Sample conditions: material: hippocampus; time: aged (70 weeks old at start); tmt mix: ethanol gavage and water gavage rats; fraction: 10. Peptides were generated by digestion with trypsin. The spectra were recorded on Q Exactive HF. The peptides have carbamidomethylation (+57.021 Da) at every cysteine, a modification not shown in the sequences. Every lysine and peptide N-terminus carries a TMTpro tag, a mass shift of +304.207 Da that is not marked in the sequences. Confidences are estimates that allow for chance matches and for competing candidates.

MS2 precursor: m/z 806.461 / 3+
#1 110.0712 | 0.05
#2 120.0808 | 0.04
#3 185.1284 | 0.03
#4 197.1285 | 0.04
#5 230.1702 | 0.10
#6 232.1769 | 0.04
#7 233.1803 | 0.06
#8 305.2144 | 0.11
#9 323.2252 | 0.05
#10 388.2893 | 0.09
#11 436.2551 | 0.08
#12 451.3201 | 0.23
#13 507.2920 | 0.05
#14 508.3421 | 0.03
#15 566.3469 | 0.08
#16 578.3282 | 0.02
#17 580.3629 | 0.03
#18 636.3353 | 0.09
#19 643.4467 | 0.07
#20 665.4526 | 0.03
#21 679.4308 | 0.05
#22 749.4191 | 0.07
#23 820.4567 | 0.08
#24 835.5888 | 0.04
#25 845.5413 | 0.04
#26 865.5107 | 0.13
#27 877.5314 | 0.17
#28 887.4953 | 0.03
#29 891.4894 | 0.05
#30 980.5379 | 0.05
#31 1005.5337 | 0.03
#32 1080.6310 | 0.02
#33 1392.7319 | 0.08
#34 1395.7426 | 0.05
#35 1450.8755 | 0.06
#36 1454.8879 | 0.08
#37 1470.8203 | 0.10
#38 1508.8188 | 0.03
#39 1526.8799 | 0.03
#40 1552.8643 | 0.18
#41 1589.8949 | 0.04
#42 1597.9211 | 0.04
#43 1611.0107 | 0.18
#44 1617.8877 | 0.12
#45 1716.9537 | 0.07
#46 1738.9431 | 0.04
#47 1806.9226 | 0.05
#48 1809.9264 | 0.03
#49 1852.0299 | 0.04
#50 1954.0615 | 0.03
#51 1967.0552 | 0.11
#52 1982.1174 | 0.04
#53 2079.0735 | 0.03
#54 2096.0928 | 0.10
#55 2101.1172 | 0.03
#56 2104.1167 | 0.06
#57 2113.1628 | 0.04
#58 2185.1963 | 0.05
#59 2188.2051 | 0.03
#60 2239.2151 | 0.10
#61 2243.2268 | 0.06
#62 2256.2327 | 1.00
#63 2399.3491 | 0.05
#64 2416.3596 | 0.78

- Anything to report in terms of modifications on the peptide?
  None.

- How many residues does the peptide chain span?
  It has 13 residues.

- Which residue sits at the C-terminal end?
  K (lysine).

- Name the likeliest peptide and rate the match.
  MAELAANKDWLDK
Confidence: 99%

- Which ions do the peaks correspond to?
  intact tag 305.2144, b1 436.2551, y1 451.3201, b2 507.2920, y2 566.3469, b3 636.3353, y3 679.4308, b4 749.4191, b5 820.4567, y4 865.5107, b6 891.4894, y5 980.5379, b7 1005.5337, y7 1526.8799, b9 1552.8643, y8 1597.9211, b10 1738.9431, b11 1852.0299, b12 1967.0552, y12 1982.1174

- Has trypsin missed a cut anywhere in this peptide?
  The missed-cleavage count is 1, with no cut after K8.

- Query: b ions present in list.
  b1, b2, b3, b4, b5, b6, b7, b9, b10, b11 and b12.

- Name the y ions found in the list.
  y1, y2, y3, y4, y5, y7, y8 and y12.